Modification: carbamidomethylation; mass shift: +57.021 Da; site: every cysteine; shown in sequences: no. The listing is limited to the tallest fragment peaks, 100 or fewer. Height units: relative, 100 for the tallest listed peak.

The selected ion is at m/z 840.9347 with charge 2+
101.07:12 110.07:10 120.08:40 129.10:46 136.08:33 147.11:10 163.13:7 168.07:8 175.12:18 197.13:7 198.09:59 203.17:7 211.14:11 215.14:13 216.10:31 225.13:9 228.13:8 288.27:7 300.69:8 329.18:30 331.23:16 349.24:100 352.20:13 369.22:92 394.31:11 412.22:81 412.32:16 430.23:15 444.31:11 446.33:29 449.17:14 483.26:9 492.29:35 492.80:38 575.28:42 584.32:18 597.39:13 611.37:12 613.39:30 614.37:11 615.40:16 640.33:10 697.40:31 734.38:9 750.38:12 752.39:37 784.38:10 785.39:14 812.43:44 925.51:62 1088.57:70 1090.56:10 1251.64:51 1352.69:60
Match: (carb)-TALTYYLDITNPPR, 99%
PTMs: carbamylation on the N-terminus
Formula: C76H117N19O24
Monoisotopic mass: 1679.8519 Da
From protein: NADPH--cytochrome P450 reductase (POR, P16435)
Protein's organism: Homo sapiens
Order not fixed by the main ion series: T1-A2
Peak identities: immonium Y at 136.08, y1 at 175.12, int(LT-H2O) at 197.13, b2-H2O at 198.09, int(LT) at 215.14, b2 at 216.10, b3 at 329.18, y3-NH3 at 352.20, y3 at 369.22, b4-H2O at 412.22, b4 at 430.23, y4 at 483.26, b5-H2O at 575.28, y5 at 584.32, y6 at 697.40, y7 at 812.43, y8 at 925.51, y9 at 1088.57, y10 at 1251.64, y11 at 1352.69

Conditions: Sampled organism(s): Homo sapiens. Experimental condition: material: liver tissue; method: LC-MS/MS, Q Exactive HF. The proteins were cleaved with trypsin. Fragmented by HCD.